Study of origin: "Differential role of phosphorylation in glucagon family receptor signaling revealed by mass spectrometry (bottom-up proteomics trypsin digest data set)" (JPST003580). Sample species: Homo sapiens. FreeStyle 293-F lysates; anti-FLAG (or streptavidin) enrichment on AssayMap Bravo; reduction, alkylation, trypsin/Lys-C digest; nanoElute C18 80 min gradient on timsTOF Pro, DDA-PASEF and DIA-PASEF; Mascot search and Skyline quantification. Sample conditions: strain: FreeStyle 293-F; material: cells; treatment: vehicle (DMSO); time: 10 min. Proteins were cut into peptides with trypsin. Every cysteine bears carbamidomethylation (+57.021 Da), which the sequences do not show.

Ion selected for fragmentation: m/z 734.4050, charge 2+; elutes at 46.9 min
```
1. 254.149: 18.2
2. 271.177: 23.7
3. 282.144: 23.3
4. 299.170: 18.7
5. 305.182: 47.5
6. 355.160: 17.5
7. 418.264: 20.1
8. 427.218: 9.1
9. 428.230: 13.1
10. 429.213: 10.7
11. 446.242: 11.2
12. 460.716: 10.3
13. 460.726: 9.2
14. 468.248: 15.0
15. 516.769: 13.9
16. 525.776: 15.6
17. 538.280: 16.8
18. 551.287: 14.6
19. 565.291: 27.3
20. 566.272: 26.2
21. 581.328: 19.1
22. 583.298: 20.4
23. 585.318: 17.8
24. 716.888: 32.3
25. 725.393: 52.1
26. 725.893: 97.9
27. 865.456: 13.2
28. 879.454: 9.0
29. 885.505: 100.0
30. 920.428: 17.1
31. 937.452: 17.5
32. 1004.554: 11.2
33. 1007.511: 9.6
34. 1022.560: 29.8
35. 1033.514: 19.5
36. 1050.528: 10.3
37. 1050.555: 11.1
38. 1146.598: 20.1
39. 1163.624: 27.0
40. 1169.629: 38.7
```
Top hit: not identified